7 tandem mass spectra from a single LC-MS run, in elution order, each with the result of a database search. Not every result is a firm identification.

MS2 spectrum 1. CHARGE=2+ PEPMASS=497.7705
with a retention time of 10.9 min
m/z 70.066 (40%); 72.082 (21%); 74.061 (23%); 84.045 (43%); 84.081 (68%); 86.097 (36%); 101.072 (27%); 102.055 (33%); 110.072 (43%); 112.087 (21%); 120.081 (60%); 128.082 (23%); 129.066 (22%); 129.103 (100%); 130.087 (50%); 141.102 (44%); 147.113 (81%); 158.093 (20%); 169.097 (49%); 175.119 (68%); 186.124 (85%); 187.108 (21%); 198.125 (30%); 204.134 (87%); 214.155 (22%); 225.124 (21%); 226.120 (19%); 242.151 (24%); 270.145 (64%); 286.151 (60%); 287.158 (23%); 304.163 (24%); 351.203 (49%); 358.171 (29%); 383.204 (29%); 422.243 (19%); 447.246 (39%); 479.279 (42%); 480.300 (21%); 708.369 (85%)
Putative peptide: unidentified

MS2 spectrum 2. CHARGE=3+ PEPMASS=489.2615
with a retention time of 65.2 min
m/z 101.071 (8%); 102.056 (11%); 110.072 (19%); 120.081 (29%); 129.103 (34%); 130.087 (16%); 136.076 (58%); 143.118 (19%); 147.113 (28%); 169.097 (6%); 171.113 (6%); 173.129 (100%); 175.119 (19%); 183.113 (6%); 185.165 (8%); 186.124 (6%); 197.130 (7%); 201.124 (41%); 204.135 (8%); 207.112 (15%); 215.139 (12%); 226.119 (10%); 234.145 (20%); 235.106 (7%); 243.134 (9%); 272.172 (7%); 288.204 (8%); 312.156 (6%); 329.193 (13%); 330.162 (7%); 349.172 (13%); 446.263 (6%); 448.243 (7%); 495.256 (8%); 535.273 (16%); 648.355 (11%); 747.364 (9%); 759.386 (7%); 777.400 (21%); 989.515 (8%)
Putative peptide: LSLYGK(+57.02)QSDELR
Match confidence: weak, 40%
Close rivals: none
Annotation:
m/z 101.071 (8%) <immonium Q>; 102.056 (11%) <immonium E>; 110.072 (19%) <unknown>; 120.081 (29%) <unknown>; 129.103 (34%) <unknown>; 130.087 (16%) <unknown>; 136.076 (58%) <immonium Y>; 143.118 (19%) <unknown>; 147.113 (28%) <unknown>; 169.097 (6%) <unknown>; 171.113 (6%) <unknown>; 173.129 (100%) <a2>; 175.119 (19%) <y1>; 183.113 (6%) <b2-H2O>; 185.165 (8%) <unknown>; 186.124 (6%) <unknown>; 197.130 (7%) <unknown>; 201.124 (41%) <b2>; 204.135 (8%) <unknown>; 207.112 (15%) <unknown>; 215.139 (12%) <unknown>; 226.119 (10%) <unknown>; 234.145 (20%) <unknown>; 235.106 (7%) <unknown>; 243.134 (9%) <unknown>; 272.172 (7%) <unknown>; 288.204 (8%) <y2>; 312.156 (6%) <unknown>; 329.193 (13%) <unknown>; 330.162 (7%) <unknown>; 349.172 (13%) <unknown>; 446.263 (6%) <unknown>; 448.243 (7%) <unknown>; 495.256 (8%) <y8(2+)>; 535.273 (16%) <unknown>; 648.355 (11%) <unknown>; 747.364 (9%) <y6>; 759.386 (7%) <unknown>; 777.400 (21%) <unknown>; 989.515 (8%) <unknown>

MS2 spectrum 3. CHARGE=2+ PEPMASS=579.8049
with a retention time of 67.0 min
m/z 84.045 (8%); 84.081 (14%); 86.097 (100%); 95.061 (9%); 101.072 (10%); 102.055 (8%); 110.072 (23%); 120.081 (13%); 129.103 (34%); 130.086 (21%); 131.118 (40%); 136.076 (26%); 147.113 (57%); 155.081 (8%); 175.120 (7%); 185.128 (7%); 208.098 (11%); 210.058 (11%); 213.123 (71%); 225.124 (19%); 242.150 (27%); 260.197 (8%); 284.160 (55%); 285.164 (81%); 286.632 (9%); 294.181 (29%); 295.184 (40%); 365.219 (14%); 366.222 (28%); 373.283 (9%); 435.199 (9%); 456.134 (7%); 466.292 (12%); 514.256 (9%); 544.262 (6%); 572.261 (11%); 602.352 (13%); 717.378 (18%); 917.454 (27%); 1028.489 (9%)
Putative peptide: LQAEN(+0.98)NDLLK
Match confidence: strong, 95%
Close rivals: none
Annotation:
m/z 84.045 (8%) <immonium E-H2O>; 84.081 (14%) <immonium K-NH3>; 86.097 (100%) <immonium L/I>; 95.061 (9%) <unknown>; 101.072 (10%) <immonium Q>; 102.055 (8%) <immonium E>; 110.072 (23%) <unknown>; 120.081 (13%) <unknown>; 129.103 (34%) <y1-H2O>; 130.086 (21%) <y1-NH3>; 131.118 (40%) <unknown>; 136.076 (26%) <unknown>; 147.113 (57%) <y1>; 155.081 (8%) <unknown>; 175.120 (7%) <unknown>; 185.128 (7%) <unknown>; 208.098 (11%) <unknown>; 210.058 (11%) <unknown>; 213.123 (71%) <unknown>; 225.124 (19%) <b2-NH3>; 242.150 (27%) <b2>; 260.197 (8%) <y2>; 284.160 (55%) <unknown>; 285.164 (81%) <unknown>; 286.632 (9%) <unknown>; 294.181 (29%) <unknown>; 295.184 (40%) <unknown>; 365.219 (14%) <unknown>; 366.222 (28%) <unknown>; 373.283 (9%) <y3>; 435.199 (9%) <unknown>; 456.134 (7%) <unknown>; 466.292 (12%) <unknown>; 514.256 (9%) <y9-H2O(2+)>; 544.262 (6%) <unknown>; 572.261 (11%) <unknown>; 602.352 (13%) <y5>; 717.378 (18%) <y6>; 917.454 (27%) <y8>; 1028.489 (9%) <y9-NH3>

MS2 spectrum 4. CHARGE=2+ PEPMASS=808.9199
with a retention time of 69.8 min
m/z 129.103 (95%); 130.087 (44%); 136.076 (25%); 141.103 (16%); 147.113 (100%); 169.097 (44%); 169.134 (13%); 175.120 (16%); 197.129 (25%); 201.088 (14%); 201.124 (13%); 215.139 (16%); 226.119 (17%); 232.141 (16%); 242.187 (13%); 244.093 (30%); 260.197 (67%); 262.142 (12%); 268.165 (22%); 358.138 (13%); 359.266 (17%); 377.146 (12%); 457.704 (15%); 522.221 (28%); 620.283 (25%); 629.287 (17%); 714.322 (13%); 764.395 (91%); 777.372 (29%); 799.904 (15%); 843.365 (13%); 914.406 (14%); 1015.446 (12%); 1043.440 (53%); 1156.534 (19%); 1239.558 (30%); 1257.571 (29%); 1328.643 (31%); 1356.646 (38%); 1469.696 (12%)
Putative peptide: GRNEEQEAELTVLK selected as M+1
Match confidence: very strong, 99%
Close rivals: none
Annotation:
m/z 129.103 (95%) <y1-H2O>; 130.087 (44%) <y1-NH3>; 136.076 (25%) <unknown>; 141.103 (16%) <unknown>; 147.113 (100%) <y1>; 169.097 (44%) <unknown>; 169.134 (13%) <unknown>; 175.120 (16%) <unknown>; 197.129 (25%) <int(LT-H2O)>; 201.088 (14%) <int(EA)>; 201.124 (13%) <int(TV)>; 215.139 (16%) <int(LT)>; 226.119 (17%) <unknown>; 232.141 (16%) <unknown>; 242.187 (13%) <y2-H2O>; 244.093 (30%) <int(NE)>; 260.197 (67%) <y2>; 262.142 (12%) <unknown>; 268.165 (22%) <unknown>; 358.138 (13%) <unknown>; 359.266 (17%) <y3>; 377.146 (12%) <unknown>; 457.704 (15%) <b8(2+)>; 522.221 (28%) <b9(2+)>; 620.283 (25%) <b11-H2O(2+)>; 629.287 (17%) <b11(2+)>; 714.322 (13%) <b6>; 764.395 (91%) <unknown>; 777.372 (29%) <unknown>; 799.904 (15%) <precursor-NH3(2+)>; 843.365 (13%) <b7>; 914.406 (14%) <b8>; 1015.446 (12%) <a9>; 1043.440 (53%) <b9>; 1156.534 (19%) <b10>; 1239.558 (30%) <b11-H2O>; 1257.571 (29%) <b11>; 1328.643 (31%) <a12>; 1356.646 (38%) <b12>; 1469.696 (12%) <b13>

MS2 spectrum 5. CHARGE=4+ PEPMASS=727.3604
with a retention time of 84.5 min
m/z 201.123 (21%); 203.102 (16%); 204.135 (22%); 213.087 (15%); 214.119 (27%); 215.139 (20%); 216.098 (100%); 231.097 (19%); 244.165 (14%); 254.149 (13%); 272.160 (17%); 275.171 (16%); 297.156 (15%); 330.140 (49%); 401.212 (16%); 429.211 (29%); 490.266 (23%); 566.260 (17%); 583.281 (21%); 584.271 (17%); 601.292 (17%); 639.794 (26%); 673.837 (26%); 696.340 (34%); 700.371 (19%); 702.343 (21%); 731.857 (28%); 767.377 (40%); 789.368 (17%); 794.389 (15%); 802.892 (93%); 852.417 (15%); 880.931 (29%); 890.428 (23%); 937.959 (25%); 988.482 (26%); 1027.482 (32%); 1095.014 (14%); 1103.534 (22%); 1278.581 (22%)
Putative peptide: SQNVTAVTETNGVAAALGGHHTSPDTNAGK selected as M+1
Match confidence: very strong, 99%
Close rivals: none
Annotation:
m/z 201.123 (21%) <int(VT)>; 203.102 (16%) <int(TE-CO)>; 204.135 (22%) <y2>; 213.087 (15%) <int(PD)>; 214.119 (27%) <int(NV)>; 215.139 (20%) <unknown>; 216.098 (100%) <b2>; 231.097 (19%) <int(TE)>; 244.165 (14%) <unknown>; 254.149 (13%) <int(VTA-H2O)>; 272.160 (17%) <int(VTA)>; 275.171 (16%) <y3>; 297.156 (15%) <unknown>; 330.140 (49%) <b3>; 401.212 (16%) <a4>; 429.211 (29%) <b4>; 490.266 (23%) <y5>; 566.260 (17%) <unknown>; 583.281 (21%) <b6-H2O>; 584.271 (17%) <b6-NH3>; 601.292 (17%) <b6>; 639.794 (26%) <y13(2+)>; 673.837 (26%) <unknown>; 696.340 (34%) <y14(2+)>; 700.371 (19%) <b7>; 702.343 (21%) <y7>; 731.857 (28%) <y15(2+)>; 767.377 (40%) <y16(2+)>; 789.368 (17%) <y8>; 794.389 (15%) <y17-NH3(2+)>; 802.892 (93%) <y17(2+)>; 852.417 (15%) <y18(2+)>; 880.931 (29%) <y19(2+)>; 890.428 (23%) <y9>; 937.959 (25%) <y20(2+)>; 988.482 (26%) <y21(2+)>; 1027.482 (32%) <y10>; 1095.014 (14%) <y23-NH3(2+)>; 1103.534 (22%) <y23(2+)>; 1278.581 (22%) <y13>

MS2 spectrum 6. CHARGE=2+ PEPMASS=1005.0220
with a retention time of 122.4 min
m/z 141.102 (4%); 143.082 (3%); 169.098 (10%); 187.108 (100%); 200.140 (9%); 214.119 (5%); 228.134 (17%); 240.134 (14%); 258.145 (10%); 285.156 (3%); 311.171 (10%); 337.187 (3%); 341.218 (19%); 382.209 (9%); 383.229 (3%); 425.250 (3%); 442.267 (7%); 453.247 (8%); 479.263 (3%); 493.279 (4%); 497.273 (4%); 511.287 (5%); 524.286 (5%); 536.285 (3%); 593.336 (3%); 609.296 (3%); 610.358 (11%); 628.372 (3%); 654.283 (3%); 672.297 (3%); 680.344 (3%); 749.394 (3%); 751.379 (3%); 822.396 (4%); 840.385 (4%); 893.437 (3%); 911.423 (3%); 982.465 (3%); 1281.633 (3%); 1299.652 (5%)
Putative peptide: NLITSVSSGAGSGPAPAAAAAAPA
Match confidence: strong, 90%
Close rivals: none
Annotation:
m/z 141.102 (4%) <unknown>; 143.082 (3%) <int(AA)>; 169.098 (10%) <y2-H2O>; 187.108 (100%) <y2>; 200.140 (9%) <a2>; 214.119 (5%) <int(AAA)>; 228.134 (17%) <b2>; 240.134 (14%) <y3-H2O>; 258.145 (10%) <y3>; 285.156 (3%) <int(AAAA)>; 311.171 (10%) <y4-H2O>; 337.187 (3%) <int(PAPA)>; 341.218 (19%) <b3>; 382.209 (9%) <int(PAAAA)>; 383.229 (3%) <unknown>; 425.250 (3%) <unknown>; 442.267 (7%) <b4>; 453.247 (8%) <int(PAAAAA)>; 479.263 (3%) <int(PAPAAA)>; 493.279 (4%) <unknown>; 497.273 (4%) <unknown>; 511.287 (5%) <b5-H2O>; 524.286 (5%) <unknown>; 536.285 (3%) <unknown>; 593.336 (3%) <unknown>; 609.296 (3%) <unknown>; 610.358 (11%) <b6-H2O>; 628.372 (3%) <b6>; 654.283 (3%) <unknown>; 672.297 (3%) <unknown>; 680.344 (3%) <unknown>; 749.394 (3%) <unknown>; 751.379 (3%) <unknown>; 822.396 (4%) <unknown>; 840.385 (4%) <unknown>; 893.437 (3%) <unknown>; 911.423 (3%) <unknown>; 982.465 (3%) <unknown>; 1281.633 (3%) <unknown>; 1299.652 (5%) <b15>

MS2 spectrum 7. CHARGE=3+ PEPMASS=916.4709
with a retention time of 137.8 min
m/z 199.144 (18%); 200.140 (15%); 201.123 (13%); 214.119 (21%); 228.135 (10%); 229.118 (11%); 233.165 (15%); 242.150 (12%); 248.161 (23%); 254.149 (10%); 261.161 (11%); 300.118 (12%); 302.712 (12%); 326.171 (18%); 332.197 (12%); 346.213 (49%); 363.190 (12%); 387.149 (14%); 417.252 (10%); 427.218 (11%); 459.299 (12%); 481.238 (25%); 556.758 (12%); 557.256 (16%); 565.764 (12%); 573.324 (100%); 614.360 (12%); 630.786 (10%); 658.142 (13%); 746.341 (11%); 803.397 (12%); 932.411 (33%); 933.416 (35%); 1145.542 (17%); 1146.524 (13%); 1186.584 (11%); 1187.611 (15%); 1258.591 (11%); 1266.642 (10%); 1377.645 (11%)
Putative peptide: NVPAYERAEDPTFVLQN(+0.98)NIPLDTK selected as M+2
Match confidence: very weak, 20%
Close rivals: NVPAYERAEDPTFVLQNNIPLDTK selected as M+3 - very weak, 15%; NVPAYERAEDPTFVLQNN(+0.98)IPLDTK selected as M+2 - very weak, 15%; NVPAYERAEDPTFVLQ(+0.98)NNIPLDTK selected as M+2 - very weak, 5%
Annotation for the leading candidate:
m/z 199.144 (18%) <unknown>; 200.140 (15%) <unknown>; 201.123 (13%) <unknown>; 214.119 (21%) <b2>; 228.135 (10%) <unknown>; 229.118 (11%) <unknown>; 233.165 (15%) <unknown>; 242.150 (12%) <unknown>; 248.161 (23%) <y2>; 254.149 (10%) <unknown>; 261.161 (11%) <unknown>; 300.118 (12%) <unknown>; 302.712 (12%) <unknown>; 326.171 (18%) <int(PLD)>; 332.197 (12%) <unknown>; 346.213 (49%) <unknown>; 363.190 (12%) <y3>; 387.149 (14%) <unknown>; 417.252 (10%) <unknown>; 427.218 (11%) <int(PLDT)>; 459.299 (12%) <unknown>; 481.238 (25%) <unknown>; 556.758 (12%) <unknown>; 557.256 (16%) <unknown>; 565.764 (12%) <unknown>; 573.324 (100%) <y5>; 614.360 (12%) <unknown>; 630.786 (10%) <unknown>; 658.142 (13%) <unknown>; 746.341 (11%) <unknown>; 803.397 (12%) <unknown>; 932.411 (33%) <unknown>; 933.416 (35%) <unknown>; 1145.542 (17%) <b10>; 1146.524 (13%) <unknown>; 1186.584 (11%) <unknown>; 1187.611 (15%) <unknown>; 1258.591 (11%) <unknown>; 1266.642 (10%) <y22(2+)>; 1377.645 (11%) <unknown>

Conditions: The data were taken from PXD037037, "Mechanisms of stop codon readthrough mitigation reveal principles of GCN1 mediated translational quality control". The study's record names Caenorhabditis elegans and Homo sapiens. The protease here was trypsin. Fragmentation was carried out by HCD, with Q Exactive HF as the instrument.